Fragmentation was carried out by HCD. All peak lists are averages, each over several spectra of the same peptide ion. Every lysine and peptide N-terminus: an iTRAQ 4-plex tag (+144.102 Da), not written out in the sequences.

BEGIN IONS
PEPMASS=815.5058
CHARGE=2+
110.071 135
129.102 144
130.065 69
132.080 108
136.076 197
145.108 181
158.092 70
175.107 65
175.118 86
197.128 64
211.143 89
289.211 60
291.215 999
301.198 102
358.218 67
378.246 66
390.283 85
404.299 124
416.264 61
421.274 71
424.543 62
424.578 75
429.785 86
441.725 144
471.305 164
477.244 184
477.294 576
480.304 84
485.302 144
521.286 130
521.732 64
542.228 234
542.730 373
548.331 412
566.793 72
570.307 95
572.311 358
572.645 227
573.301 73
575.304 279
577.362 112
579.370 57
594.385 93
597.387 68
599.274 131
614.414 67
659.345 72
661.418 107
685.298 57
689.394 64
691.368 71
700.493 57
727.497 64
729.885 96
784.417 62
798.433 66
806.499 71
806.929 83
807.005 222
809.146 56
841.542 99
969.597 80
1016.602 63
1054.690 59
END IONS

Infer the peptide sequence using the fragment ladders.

The uncharged mass of the precursor at m/z 815.5058 (2+) is 1628.997 Da.

Reading the y ions from the C-terminus, with water plus a proton (19.018) as the start:
y1 291.215: +272.197 = K(+144.10)
y2 477.294: +186.079 = W
y3 548.331: +71.037 = A
y4 661.418: +113.087 = L/I
y 1016.602: +355.184 = an unread stretch
From the last y ion up to MH+: 613.40 = an unread stretch

Take a proton (1.007) as the start and read the b series from the N-terminus:
b 614.414: +613.407 = an unread stretch
b 727.497: +113.083 = L/I
b 841.542: +114.045 = N
b 969.597: +128.055 = Q

From these steps alone: {613.407}LNQLAWK. I and L are not distinguished.

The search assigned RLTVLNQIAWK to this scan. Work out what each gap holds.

- [iTRAQ4plex]-RLTV: calculated 613.403, observed 613.407
Whole peptide: calculated 1628.997 Da, measured 1628.997.

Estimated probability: 99%
Fragment ions: tag ion (145.108); y1+ (291.215); b6++ (421.274); y2+ (477.294); b7++ (485.302); y3+ (548.331); b9++ (577.362); b4-NH3+ (597.387); b4+ (614.414); y4+ (661.418); b5+ (727.497); parent-H2O++ (806.499); b6+ (841.542); b7+ (969.597); y7+ (1016.602)